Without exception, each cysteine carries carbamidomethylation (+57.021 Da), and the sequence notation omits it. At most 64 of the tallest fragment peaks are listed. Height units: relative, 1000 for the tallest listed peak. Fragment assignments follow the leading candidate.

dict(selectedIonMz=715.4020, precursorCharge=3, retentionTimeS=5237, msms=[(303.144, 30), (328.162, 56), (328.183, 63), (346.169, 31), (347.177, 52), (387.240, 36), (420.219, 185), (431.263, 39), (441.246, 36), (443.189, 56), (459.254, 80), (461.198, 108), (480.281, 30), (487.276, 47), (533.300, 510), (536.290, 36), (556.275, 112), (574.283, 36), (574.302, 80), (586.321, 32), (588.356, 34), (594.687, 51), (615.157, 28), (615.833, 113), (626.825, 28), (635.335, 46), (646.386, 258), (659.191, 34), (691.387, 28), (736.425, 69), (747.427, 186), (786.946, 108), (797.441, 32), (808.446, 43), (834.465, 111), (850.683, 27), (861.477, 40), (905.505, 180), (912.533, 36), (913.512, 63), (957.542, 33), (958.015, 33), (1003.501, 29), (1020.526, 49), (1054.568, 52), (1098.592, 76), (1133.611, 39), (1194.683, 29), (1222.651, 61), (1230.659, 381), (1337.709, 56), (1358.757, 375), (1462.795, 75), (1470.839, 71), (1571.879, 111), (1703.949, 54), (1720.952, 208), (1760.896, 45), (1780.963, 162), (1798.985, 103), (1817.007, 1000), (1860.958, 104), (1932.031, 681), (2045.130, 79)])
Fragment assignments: y17+ 1817.007 | y18+ 1932.031 | y5+ 533.300 | y12+ 1230.659 | y13+ 1358.757 | y6+ 646.386 | y7+ 747.427 | y4+ 420.219 | y9+ 905.505 | y12++ 615.833 | y8+ 834.465 | y15++ 786.946 | internal DPFT 461.198 | y17-H2O+ 1798.985 | y19+ 2045.130 | y14++ 736.425 | b3+ 328.183 | b11-NH3+ 1222.651 | y10+ 1020.526 | y11+ 1133.611 | y18-NH3++ 958.015 | b15-H2O++ 797.441 | y10-NH3+ 1003.501
Proposed sequence: VIDPFTIKPLDASTILSSAR (confident)
Theoretical neutral mass: 2143.1889 Da | Precursor error: -2.2 ppm | Cleavages seen: 15 of 19 | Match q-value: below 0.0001 | Protein: Transketolase (tktb, A0A8C9ZAL0) | Location: 552-571 | Measured neutral mass: 2143.184 Da

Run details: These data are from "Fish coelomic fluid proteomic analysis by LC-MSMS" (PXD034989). Whole fluids stacked on NuPAGE gel and in-gel trypsin digested; HPLC fractions digested in solution. nanoLC on Aurora C18 column with 120 min (fluids) or 40 min (fractions) gradient, timsTOF Pro PASEF DDA. enzyme=trypsin. The measurements were made on timsTOF Pro.